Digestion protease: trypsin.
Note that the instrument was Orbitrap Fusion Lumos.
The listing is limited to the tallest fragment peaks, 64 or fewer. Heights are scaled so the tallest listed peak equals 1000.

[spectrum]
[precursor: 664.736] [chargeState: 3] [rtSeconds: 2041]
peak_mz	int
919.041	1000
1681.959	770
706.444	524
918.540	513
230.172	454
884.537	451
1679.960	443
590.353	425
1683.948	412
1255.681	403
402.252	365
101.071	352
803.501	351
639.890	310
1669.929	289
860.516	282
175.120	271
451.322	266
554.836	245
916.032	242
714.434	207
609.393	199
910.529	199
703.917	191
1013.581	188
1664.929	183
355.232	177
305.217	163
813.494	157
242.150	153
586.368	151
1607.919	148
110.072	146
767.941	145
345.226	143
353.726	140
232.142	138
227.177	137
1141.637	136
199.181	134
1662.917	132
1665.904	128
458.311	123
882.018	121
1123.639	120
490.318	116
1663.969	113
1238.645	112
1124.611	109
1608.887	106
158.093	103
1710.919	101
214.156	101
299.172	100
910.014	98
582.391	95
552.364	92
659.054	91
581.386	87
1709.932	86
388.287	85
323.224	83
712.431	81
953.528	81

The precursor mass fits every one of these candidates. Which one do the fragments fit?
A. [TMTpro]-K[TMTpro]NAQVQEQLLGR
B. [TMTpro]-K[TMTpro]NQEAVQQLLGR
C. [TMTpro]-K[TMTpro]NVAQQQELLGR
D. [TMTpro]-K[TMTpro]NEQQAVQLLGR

[TMTpro]-K[TMTpro]NQEAVQQLLGR, choice B. Matched b and y fragment ions: 9 for A, 17 for B, 7 for C and 11 for D.

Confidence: very high, 99%
Labelled peaks: 101.07 (immonium Q); 158.09 (y1-17); 175.12 (y1); 232.14 (y2); 299.17 (int AVQ); 305.22 (intact tag); 345.23 (y3); 458.31 (y4); 490.32 (b3^2+); 554.84 (b4^2+); 586.37 (y5); 590.35 (b5^2+); 639.89 (b6^2+); 659.05 (precursor-17^3+); 703.92 (b7^2+); 714.43 (y6); 767.94 (b8^2+); 813.49 (y7); 884.54 (y8); 1013.58 (y9); 1123.64 (y10-18); 1124.61 (y10-17); 1141.64 (y10); 1238.65 (y11-17); 1255.68 (y11)